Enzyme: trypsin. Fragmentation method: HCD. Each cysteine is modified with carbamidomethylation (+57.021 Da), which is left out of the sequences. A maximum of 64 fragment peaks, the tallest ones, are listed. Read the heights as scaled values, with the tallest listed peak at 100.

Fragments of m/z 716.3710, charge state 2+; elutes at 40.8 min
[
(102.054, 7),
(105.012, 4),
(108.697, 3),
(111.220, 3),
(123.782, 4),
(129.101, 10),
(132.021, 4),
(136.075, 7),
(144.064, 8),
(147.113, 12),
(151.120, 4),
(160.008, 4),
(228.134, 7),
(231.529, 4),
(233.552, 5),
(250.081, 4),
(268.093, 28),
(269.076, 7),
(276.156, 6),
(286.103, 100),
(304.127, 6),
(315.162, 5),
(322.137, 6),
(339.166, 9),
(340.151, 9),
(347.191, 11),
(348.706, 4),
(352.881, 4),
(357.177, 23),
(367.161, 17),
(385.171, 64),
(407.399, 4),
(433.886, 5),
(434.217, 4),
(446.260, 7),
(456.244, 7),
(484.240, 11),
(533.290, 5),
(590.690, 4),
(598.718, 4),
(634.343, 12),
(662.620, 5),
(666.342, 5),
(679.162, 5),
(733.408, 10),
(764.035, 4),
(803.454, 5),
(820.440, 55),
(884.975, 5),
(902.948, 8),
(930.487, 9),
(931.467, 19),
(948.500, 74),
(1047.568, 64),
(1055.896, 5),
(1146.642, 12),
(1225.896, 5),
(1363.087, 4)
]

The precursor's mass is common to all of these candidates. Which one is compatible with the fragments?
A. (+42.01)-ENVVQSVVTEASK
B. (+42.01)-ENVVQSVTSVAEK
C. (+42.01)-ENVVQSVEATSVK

(+42.01)-ENVVQSVTSVAEK (B). Looking at matched b and y ions, we get 11 for A, 14 for B and 10 for C.

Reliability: 99%
Peak assignments: 286.10 is b(2) | 948.50 is y(9) | 1047.57 is y(10) | 385.17 is b(3) | 820.44 is y(8) | 268.09 is b(2)-H2O | 357.18 is a(3) | 931.47 is y(9)-NH3 | 367.16 is b(3)-H2O | 147.11 is y(1) | 634.34 is y(6) | 1146.64 is y(11) | 347.19 is y(3) | 484.24 is b(4) | 733.41 is y(7) | 129.10 is y(1)-H2O | 930.49 is y(9)-H2O | 144.06 is a(1) | 269.08 is b(2)-NH3 | 456.24 is a(4) | 228.13 is internal VQ | 446.26 is y(4) | 102.05 is imm. E | 276.16 is y(2) | 533.29 is y(5)